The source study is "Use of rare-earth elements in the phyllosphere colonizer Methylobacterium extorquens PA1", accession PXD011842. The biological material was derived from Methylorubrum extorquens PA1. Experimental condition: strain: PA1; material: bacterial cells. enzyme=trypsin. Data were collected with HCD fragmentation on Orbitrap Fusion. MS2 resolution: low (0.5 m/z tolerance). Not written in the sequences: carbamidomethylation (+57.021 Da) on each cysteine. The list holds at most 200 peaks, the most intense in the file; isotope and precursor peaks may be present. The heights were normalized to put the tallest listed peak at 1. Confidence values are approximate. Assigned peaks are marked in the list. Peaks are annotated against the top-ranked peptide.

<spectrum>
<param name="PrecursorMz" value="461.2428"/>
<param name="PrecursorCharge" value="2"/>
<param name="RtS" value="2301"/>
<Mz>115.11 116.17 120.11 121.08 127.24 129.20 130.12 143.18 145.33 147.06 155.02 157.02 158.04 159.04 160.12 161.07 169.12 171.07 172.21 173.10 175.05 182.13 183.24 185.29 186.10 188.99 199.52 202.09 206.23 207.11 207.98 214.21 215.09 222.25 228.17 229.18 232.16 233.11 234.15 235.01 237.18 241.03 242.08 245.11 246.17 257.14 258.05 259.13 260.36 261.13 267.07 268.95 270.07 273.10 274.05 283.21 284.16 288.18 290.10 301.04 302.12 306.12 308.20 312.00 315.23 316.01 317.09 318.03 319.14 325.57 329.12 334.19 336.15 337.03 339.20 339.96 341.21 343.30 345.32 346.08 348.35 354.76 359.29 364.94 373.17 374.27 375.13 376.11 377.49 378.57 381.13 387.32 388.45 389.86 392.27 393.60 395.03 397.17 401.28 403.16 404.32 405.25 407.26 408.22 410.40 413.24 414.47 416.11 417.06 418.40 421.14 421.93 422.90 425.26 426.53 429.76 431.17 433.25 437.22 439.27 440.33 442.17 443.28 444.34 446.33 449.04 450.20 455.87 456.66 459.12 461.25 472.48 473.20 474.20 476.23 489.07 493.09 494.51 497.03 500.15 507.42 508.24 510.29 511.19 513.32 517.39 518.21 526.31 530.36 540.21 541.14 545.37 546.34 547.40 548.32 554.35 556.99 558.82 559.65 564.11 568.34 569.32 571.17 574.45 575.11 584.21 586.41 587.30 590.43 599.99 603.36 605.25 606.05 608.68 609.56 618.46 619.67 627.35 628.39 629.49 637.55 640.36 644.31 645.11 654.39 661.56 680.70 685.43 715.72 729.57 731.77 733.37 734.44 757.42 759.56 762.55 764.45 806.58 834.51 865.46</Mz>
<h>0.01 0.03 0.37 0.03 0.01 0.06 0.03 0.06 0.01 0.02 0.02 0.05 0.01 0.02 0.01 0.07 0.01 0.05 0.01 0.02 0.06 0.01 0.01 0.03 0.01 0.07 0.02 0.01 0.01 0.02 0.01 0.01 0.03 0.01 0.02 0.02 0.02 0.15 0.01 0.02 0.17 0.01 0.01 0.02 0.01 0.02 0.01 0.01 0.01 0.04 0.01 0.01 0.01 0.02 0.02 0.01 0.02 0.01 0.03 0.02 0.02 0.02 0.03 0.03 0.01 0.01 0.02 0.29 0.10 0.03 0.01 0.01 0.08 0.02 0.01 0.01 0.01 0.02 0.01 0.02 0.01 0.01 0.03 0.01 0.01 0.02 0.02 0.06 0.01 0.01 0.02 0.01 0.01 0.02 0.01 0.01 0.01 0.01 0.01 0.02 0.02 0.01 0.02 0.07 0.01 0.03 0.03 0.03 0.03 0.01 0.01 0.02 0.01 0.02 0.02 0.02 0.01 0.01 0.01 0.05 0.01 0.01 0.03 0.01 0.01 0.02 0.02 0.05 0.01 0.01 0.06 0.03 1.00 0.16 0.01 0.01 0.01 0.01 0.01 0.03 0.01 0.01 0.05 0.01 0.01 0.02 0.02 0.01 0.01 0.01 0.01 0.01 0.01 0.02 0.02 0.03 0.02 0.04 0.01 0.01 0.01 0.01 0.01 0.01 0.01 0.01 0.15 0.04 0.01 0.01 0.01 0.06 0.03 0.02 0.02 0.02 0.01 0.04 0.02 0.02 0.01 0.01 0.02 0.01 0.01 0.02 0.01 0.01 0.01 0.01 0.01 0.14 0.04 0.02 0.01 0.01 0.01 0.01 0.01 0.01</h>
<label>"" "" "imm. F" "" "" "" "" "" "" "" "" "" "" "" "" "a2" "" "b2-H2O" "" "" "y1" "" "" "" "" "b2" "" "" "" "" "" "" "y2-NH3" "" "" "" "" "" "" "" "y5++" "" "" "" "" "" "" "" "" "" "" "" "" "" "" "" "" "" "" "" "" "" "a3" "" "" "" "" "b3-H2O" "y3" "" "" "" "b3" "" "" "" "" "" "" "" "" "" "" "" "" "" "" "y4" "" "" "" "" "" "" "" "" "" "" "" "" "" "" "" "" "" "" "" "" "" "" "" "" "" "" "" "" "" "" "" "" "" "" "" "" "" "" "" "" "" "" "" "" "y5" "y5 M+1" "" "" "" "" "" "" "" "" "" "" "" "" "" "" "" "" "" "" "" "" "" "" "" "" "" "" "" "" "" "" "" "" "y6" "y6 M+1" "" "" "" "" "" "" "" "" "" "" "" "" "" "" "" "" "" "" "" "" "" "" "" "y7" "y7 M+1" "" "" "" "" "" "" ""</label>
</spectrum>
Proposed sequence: TSFLPGSGR, 99%
PTMs: none
Chemical formula: C40H64N12O13
Monoisotopic mass: 920.4716 Da
Bond coverage: 6 of 8
Neutral mass: 920.471 Da
Order not shown by the fragments: T1-S2, S7-G8